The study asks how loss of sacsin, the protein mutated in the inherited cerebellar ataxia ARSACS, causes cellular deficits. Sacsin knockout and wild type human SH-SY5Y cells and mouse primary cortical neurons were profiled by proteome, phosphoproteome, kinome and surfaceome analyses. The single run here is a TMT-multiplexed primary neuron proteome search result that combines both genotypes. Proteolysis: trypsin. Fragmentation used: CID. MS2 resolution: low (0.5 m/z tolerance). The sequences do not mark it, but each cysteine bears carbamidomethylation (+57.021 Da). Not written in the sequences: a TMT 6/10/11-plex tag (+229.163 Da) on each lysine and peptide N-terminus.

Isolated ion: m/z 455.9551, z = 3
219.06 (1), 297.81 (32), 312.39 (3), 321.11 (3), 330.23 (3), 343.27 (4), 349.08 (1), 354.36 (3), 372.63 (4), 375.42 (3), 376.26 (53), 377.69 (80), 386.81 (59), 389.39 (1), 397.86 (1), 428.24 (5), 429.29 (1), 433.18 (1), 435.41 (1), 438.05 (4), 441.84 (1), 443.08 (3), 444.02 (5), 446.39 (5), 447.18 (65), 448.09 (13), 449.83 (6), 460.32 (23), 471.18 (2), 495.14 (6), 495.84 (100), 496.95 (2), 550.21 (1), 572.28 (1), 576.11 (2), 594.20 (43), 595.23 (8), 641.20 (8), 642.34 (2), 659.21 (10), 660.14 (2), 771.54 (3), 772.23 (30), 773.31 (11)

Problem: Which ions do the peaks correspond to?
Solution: y3 2+ at 297.81, b5-H2O 2+ at 321.11, b5 2+ at 330.23, y4 2+ at 354.36, y1 at 376.26, b6-H2O 2+ at 377.69, b6 2+ at 386.81, a3 at 443.08, y2 at 447.18, b7 2+ at 460.32, b8 2+ at 495.84, y3 at 594.20, y3 isotope at 595.23, b5-H2O at 641.20, b5-H2O isotope at 642.34, b5 at 659.21, b5 isotope at 660.14, b6 at 772.23, b6 isotope at 773.31

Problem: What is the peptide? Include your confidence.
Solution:
#1 AAVTSLFAK (prob. 0.98)